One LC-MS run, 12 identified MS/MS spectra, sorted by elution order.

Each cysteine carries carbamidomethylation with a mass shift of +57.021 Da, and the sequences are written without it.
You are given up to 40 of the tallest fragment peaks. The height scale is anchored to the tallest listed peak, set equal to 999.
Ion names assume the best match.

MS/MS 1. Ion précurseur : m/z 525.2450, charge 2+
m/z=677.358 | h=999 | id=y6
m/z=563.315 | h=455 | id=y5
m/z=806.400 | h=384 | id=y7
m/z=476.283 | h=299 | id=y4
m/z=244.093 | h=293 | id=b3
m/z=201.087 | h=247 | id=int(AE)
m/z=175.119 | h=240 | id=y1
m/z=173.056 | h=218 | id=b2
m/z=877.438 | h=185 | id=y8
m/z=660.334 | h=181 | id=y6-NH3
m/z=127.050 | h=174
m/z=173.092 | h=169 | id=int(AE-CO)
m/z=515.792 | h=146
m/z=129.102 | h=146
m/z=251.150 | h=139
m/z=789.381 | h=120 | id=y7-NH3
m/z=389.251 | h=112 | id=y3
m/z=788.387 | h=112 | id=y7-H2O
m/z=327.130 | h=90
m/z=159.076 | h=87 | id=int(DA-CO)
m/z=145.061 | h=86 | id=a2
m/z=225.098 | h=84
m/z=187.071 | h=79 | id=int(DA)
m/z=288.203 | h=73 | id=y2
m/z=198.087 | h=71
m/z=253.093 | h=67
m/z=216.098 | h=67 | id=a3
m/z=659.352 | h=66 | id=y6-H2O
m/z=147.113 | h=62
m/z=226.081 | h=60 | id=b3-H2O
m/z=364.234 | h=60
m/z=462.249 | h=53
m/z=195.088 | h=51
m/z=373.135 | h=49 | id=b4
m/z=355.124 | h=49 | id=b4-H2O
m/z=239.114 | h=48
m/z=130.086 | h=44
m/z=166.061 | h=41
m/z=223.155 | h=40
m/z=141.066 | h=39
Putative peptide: GDAENSSTLR (99%)
Mods: none

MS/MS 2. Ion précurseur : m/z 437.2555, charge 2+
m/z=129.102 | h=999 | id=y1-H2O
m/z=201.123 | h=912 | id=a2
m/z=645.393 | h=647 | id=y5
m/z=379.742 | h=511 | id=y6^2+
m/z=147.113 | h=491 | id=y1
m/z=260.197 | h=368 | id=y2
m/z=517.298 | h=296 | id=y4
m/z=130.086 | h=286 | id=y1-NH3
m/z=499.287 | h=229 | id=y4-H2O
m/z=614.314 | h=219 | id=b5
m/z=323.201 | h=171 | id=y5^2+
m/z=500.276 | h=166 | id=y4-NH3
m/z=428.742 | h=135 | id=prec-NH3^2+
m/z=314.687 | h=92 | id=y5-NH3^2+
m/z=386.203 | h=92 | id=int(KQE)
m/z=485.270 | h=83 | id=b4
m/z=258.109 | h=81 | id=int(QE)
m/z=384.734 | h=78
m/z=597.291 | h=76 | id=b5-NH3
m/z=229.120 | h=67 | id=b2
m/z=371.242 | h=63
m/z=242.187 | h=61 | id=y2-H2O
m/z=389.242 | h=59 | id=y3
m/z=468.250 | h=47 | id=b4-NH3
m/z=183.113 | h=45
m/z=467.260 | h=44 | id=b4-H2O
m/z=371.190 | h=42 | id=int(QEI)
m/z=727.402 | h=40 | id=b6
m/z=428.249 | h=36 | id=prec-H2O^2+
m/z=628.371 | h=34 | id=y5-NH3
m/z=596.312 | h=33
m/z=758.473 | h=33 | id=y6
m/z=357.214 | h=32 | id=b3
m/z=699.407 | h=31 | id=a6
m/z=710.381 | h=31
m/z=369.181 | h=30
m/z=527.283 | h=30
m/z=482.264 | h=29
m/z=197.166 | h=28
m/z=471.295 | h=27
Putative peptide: DLKQEIK (99%)
Mods: none

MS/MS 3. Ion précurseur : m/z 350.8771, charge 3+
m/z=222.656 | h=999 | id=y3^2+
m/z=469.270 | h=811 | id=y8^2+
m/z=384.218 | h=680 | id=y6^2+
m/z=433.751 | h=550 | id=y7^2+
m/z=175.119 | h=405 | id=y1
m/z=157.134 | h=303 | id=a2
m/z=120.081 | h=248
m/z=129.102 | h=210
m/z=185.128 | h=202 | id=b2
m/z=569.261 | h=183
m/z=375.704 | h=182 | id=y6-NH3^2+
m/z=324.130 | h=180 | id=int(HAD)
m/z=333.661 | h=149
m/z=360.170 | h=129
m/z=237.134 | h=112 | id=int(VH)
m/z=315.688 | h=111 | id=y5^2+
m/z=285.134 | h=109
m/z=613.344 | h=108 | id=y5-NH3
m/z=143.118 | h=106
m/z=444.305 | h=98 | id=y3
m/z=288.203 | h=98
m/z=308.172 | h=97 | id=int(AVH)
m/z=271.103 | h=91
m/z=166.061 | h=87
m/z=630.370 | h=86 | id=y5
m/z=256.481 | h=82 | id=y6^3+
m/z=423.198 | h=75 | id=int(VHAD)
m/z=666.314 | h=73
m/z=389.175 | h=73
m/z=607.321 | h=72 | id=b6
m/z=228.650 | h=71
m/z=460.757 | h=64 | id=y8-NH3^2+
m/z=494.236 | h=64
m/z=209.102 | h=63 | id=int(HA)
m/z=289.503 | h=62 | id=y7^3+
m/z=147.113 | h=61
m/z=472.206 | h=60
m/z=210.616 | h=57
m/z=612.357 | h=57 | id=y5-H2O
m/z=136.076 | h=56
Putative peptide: LAVHADLRR (99%)
Mods: none

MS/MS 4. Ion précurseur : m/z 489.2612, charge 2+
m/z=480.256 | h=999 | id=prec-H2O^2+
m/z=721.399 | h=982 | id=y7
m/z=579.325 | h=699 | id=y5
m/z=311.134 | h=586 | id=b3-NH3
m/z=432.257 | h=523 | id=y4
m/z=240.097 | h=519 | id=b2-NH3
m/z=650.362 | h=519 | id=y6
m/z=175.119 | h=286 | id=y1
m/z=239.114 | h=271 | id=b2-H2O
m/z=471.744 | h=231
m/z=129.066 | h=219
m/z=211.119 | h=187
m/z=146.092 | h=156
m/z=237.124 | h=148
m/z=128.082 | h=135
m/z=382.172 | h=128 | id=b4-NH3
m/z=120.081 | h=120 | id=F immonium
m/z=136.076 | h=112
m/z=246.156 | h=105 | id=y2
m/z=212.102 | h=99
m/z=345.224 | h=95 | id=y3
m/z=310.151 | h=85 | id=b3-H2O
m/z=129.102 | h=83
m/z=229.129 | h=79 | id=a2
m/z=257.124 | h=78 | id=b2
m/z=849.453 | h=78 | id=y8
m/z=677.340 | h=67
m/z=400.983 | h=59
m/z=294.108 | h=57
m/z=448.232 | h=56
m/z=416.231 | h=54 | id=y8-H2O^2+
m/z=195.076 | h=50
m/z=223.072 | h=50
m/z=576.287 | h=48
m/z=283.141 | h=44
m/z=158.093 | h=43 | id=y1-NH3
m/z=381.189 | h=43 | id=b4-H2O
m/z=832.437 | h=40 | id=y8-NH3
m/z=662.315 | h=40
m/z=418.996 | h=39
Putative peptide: QQAAFSVAR (99%)
Mods: none

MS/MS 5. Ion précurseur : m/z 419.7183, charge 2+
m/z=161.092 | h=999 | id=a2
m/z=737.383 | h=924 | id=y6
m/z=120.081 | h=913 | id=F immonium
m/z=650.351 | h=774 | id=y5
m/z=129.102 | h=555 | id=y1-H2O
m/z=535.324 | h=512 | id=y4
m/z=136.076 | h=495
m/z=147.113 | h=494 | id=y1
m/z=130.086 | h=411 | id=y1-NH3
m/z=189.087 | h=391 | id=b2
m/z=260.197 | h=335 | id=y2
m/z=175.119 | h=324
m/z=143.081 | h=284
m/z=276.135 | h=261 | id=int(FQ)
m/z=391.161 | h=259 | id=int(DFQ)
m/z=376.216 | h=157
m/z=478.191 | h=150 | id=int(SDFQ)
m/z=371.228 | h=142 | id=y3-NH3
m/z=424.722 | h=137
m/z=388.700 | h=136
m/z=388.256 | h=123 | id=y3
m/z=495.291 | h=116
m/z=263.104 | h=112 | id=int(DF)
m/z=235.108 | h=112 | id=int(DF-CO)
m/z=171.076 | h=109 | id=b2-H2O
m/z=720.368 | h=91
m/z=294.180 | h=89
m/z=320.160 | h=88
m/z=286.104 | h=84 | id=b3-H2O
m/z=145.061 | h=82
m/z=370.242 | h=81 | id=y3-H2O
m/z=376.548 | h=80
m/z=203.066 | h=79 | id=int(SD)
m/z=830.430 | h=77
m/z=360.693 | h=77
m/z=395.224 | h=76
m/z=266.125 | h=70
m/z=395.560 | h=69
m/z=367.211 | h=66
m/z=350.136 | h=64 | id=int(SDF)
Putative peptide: TSDFQLK (99%)
Mods: none

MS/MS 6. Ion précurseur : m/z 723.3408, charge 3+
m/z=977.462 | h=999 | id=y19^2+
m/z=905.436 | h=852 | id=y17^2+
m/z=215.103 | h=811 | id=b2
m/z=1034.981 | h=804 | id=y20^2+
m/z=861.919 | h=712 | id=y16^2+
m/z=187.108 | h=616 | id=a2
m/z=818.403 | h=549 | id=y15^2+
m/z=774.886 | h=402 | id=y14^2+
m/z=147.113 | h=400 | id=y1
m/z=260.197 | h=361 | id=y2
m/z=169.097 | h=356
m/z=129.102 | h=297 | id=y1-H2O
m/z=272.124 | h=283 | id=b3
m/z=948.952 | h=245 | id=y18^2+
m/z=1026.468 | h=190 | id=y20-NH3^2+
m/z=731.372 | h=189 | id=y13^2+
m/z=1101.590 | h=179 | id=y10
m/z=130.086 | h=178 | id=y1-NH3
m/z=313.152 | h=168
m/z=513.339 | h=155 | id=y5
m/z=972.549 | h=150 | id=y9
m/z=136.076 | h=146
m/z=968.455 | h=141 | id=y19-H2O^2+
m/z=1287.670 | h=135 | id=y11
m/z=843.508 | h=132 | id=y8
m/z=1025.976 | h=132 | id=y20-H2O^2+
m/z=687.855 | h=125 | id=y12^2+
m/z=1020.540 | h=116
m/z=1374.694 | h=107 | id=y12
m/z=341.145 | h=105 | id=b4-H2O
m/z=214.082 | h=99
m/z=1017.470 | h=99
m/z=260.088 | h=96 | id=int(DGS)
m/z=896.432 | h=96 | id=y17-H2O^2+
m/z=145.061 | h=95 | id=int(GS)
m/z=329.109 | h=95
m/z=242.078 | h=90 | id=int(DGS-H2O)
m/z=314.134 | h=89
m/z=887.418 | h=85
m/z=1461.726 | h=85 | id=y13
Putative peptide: VDGSSSSSSSWEESRSPGVLK (99%)
Mods: none

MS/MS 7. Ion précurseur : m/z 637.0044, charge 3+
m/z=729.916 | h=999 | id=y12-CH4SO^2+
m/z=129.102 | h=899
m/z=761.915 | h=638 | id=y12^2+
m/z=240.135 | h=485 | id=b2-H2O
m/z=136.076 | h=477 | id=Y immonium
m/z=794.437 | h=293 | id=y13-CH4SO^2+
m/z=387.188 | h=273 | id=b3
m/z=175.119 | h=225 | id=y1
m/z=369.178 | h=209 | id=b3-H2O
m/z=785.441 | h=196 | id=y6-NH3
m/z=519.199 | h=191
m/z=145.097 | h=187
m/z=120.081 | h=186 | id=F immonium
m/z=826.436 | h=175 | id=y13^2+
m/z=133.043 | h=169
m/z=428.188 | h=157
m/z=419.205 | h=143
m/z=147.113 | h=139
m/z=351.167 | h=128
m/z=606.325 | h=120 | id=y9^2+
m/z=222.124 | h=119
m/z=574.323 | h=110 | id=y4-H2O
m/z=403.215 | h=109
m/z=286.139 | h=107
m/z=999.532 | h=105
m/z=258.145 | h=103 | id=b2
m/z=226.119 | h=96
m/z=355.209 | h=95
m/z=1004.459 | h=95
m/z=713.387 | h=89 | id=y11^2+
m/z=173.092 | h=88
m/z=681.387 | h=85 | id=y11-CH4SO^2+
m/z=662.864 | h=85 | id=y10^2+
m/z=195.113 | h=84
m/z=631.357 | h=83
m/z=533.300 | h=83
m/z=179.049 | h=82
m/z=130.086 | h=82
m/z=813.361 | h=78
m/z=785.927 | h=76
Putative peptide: EKEPTIVYM[Oxidation]PLFNRR (90%)
Mods: oxidation on M9

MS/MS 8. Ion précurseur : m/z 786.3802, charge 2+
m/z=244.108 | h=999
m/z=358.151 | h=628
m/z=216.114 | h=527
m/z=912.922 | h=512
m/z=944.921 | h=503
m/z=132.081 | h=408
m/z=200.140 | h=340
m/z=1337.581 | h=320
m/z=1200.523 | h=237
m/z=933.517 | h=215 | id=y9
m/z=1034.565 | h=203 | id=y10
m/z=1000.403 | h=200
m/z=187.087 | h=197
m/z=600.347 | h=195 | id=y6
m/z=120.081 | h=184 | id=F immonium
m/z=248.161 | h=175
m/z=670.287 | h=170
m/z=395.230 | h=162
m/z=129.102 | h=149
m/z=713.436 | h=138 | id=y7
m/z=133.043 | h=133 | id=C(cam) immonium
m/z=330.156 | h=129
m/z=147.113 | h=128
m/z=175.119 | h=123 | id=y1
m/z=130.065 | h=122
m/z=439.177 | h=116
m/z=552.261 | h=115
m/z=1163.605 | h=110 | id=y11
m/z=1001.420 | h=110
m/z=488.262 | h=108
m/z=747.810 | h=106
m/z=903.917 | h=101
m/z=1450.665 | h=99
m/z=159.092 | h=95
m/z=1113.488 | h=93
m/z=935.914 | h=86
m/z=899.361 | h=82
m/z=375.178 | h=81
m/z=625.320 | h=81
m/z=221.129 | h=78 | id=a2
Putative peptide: FTCETGYISGPAIR (90%)
Mods: only the fixed ones

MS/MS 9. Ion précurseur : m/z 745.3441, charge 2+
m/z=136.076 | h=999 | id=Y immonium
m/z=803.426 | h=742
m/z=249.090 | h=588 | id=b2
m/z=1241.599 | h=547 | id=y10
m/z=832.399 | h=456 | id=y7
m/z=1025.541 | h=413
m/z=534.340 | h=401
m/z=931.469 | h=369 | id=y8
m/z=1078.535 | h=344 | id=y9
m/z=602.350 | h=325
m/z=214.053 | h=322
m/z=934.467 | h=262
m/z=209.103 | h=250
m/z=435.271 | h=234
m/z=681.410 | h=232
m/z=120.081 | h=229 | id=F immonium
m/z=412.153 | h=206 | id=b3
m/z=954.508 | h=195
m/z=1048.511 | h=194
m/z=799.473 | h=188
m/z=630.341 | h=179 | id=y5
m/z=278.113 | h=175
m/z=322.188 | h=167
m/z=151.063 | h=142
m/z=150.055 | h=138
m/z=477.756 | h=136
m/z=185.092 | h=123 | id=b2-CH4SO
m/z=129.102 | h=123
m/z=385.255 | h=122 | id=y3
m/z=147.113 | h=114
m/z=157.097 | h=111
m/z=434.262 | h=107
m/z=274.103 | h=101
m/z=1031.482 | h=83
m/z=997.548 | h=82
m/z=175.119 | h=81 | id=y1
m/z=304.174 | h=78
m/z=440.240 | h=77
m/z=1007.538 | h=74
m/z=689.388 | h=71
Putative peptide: TM[Oxidation]YFVSDNMPLR (99%)
Mods: oxidation on M2

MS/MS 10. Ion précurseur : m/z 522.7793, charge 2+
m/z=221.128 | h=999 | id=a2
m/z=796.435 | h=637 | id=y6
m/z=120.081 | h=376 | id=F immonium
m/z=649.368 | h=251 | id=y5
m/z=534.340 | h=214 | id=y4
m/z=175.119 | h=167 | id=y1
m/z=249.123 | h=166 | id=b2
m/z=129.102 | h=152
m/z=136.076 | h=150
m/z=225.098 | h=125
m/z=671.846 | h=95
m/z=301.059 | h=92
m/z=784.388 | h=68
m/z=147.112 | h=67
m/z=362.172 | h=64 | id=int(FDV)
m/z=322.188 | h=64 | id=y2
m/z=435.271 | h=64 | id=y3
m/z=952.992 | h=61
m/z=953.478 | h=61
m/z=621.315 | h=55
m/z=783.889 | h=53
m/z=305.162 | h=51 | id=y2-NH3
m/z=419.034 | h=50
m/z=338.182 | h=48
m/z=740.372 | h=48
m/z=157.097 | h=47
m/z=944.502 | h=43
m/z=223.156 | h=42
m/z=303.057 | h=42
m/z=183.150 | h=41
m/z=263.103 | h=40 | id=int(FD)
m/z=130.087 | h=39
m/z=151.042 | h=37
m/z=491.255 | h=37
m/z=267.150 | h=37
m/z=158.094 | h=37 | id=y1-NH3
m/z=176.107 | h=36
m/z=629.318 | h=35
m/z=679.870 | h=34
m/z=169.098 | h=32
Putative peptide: TFFDVIFR (99%)
Mods: none

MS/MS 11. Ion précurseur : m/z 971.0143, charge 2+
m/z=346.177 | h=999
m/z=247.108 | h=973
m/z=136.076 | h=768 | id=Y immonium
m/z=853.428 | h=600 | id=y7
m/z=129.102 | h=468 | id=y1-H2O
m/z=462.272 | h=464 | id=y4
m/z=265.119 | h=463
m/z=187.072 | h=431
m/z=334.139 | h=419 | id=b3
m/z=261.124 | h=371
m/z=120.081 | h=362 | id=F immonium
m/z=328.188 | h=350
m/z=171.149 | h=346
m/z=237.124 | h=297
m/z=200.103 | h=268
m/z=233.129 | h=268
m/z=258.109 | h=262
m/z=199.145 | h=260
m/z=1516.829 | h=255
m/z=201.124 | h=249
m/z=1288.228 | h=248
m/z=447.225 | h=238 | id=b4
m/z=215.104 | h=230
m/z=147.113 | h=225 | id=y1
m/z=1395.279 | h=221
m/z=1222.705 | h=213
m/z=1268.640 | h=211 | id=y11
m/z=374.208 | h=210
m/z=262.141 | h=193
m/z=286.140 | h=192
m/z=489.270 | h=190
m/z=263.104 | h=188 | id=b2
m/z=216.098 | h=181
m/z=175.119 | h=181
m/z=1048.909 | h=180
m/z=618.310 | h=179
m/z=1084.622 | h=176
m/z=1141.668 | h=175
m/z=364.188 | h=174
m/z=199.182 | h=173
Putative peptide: FDALLITNTVPMYPAFK (90%)
Mods: none

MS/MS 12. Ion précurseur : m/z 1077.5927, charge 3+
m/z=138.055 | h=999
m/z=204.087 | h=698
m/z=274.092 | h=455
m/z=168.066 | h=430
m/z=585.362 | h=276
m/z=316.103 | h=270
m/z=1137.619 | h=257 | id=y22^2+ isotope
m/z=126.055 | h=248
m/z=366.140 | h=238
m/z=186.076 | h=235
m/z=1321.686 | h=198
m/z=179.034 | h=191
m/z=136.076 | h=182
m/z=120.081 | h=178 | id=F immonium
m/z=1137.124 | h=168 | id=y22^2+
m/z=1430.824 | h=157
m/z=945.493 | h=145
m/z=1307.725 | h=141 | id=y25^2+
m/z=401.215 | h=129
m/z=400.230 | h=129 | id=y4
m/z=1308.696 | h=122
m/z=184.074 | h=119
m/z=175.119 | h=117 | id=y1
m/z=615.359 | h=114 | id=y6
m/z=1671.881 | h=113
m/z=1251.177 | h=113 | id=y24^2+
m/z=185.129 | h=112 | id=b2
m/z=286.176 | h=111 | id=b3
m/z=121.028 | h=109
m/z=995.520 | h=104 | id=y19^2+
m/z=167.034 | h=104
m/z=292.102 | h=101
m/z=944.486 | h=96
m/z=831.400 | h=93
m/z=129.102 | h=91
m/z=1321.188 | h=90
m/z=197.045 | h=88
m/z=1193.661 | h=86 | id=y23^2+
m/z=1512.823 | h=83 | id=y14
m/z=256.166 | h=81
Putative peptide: IATMSILDIGLLTGFTANTNDLNLLSKGPAR (90%)
Mods: none

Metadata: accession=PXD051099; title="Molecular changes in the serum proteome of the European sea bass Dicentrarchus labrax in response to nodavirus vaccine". The sample analysed here came from Dicentrarchus labrax. The study characterises the serum proteome of European sea bass by shotgun proteomics and compares serum from fish vaccinated against red-spotted grouper nervous necrosis nodavirus (RGNNV) with serum from unvaccinated fish. Conditions of this sample: material: blood serum. Protease: trypsin. The data come from Orbitrap Exploris 480.